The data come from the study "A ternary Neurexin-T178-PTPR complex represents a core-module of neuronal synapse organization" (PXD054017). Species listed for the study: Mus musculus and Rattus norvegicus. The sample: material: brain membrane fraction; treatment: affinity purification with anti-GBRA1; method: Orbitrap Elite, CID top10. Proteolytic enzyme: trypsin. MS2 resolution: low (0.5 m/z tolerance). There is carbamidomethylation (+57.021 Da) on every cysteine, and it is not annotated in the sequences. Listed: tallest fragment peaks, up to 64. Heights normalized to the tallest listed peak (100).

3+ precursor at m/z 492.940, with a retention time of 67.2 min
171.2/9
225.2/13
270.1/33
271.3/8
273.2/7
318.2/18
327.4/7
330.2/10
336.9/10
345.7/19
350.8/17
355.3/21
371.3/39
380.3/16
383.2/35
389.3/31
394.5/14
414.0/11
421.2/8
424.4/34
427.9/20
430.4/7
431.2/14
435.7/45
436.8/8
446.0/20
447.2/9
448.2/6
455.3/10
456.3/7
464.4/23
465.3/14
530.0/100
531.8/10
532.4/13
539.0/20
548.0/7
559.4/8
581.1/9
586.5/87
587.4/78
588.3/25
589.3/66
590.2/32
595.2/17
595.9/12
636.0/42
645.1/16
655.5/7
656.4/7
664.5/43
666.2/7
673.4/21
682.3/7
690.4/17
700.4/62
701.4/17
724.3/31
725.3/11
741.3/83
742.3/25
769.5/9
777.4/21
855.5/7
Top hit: LGVLGFLSTGDQAAK (prob. 99%)
Chemical formula: C66H109N17O21
Share of listed intensity explained: 36%
Neutral mass: 1475.798 Da
Annotation:
171.2/9 b2
225.2/13 unknown
270.1/33 b3
271.3/8 unknown
273.2/7 unknown
318.2/18 unknown
327.4/7 unknown
330.2/10 unknown
336.9/10 unknown
345.7/19 y7(2+)
350.8/17 b7(2+)
355.3/21 a4
371.3/39 unknown
380.3/16 y8-H2O(2+)
383.2/35 b4
389.3/31 y8(2+)
394.5/14 b8(2+)
414.0/11 unknown
421.2/8 unknown
424.4/34 unknown
427.9/20 unknown
430.4/7 unknown
431.2/14 unknown
435.7/45 b9-H2O(2+)
436.8/8 unknown
446.0/20 y9(2+)
447.2/9 unknown
448.2/6 unknown
455.3/10 unknown
456.3/7 unknown
464.4/23 b10-H2O(2+)
465.3/14 unknown
530.0/100 unknown
531.8/10 unknown
532.4/13 unknown
539.0/20 unknown
548.0/7 y11(2+)
559.4/8 a6
581.1/9 unknown
586.5/87 unknown
587.4/78 unknown
588.3/25 unknown
589.3/66 y6
590.2/32 y6+i
595.2/17 unknown
595.9/12 unknown
636.0/42 unknown
645.1/16 unknown
655.5/7 unknown
656.4/7 unknown
664.5/43 unknown
666.2/7 unknown
673.4/21 unknown
682.3/7 unknown
690.4/17 y7
700.4/62 b7
701.4/17 b7+i
724.3/31 unknown
725.3/11 unknown
741.3/83 unknown
742.3/25 unknown
769.5/9 b8-H2O
777.4/21 y8
855.5/7 unknown